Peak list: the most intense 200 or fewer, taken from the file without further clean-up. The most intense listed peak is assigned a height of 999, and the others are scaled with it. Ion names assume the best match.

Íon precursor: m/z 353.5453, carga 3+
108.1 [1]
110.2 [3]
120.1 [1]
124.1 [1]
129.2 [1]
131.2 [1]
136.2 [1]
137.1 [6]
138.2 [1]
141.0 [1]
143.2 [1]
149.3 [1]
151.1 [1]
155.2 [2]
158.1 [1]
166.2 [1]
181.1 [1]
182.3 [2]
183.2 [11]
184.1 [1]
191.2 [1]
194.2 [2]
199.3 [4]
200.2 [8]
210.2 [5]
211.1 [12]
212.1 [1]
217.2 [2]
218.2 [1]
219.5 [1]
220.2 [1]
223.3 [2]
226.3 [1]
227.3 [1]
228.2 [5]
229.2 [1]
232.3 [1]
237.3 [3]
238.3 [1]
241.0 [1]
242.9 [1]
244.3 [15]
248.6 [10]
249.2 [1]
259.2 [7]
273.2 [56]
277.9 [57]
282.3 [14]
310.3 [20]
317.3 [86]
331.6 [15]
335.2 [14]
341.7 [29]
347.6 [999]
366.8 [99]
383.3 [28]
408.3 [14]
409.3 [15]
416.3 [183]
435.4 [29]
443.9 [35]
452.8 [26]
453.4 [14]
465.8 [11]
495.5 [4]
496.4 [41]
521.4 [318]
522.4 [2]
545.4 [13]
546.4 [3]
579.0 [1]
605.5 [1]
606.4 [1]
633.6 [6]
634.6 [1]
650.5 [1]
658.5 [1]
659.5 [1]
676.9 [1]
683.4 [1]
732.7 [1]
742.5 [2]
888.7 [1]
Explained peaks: 383.3 y4, 496.4 y5, 317.3 y6²⁺, 366.8 y7²⁺, 416.3 y8²⁺, 277.9 y8³⁺, 452.8 b9²⁺, 310.3 b3-NH3, 273.2 b5-H2O²⁺, 443.9 b9-H2O²⁺, 347.6 parent-H2O³⁺
Putative IDs:
* QVVVHINGGK[Label:13C(6)15N(2)], secure, 99%
Modifications: a heavy SILAC label on K10
Theoretical neutral mass: 1057.6124 Da
Mass error: +1.6 ppm
Backbone bonds with an ion: 6 of 9
Protein's organism: Staphylococcus aureus
Order taken from the database: Q1-V2, N7-G9

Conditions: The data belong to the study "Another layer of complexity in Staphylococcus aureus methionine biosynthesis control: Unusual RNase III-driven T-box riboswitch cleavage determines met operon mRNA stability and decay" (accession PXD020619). The sample derives from Staphylococcus aureus subsp. aureus str. Newman. Recorded for this sample: strain: Newman; material: cells; medium: chemically defined medium without methionine; treatment: methionine addition after methionine deprivation; dose: 10 mM methionine. The peptides come from proteins digested with trypsin. Fragments were measured at unit resolution, so match them within 0.5 m/z.